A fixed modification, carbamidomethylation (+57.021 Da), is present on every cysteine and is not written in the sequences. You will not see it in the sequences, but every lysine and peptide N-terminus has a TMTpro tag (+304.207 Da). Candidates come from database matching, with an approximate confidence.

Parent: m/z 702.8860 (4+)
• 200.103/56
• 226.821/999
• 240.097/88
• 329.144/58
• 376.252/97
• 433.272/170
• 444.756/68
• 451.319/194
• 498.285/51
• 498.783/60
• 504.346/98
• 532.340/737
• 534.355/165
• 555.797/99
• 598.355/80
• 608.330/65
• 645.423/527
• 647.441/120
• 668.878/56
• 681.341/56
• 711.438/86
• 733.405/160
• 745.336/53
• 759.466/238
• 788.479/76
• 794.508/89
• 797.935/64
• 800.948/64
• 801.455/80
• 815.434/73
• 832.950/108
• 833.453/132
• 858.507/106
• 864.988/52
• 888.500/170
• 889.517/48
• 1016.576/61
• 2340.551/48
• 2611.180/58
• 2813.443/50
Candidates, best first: {"AGVLNEQQAQELIDHFIM(+15.99)K": 0.99}
Chemical formula: C112[13C]14H204N28[15N]4O37S
Calculated mass: 2807.5137 Da
Error: +0.4 ppm
Matched intensity: 68%
Backbone bonds with an ion: 16 of 18
Measured neutral mass: 2807.515 Da
Fragment assignments: 200.103 = QA internal | 329.144 = AQE internal | 376.252 = b1 | 433.272 = b2 | 451.319 = y1 | 498.285 = y5²⁺ | 498.783 = y5²⁺ isotope | 504.346 = a3 | 532.340 = b3 | 534.355 = y2-CH4SO | 555.797 = y6²⁺ | 598.355 = y2 | 645.423 = b4 | 647.441 = y3-CH4SO | 668.878 = y8²⁺ | 711.438 = y3 | 733.405 = y9²⁺ | 759.466 = b5 | 794.508 = y4-CH4SO | 800.948 = y11-CH4SO²⁺ | 801.455 = y11-CH4SO²⁺ isotope | 832.950 = y11²⁺ | 833.453 = y11²⁺ isotope | 858.507 = y4 | 888.500 = b6 | 1016.576 = b7

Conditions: Proteins were cut into peptides with trypsin. Acquisition instrument: Orbitrap Fusion Lumos.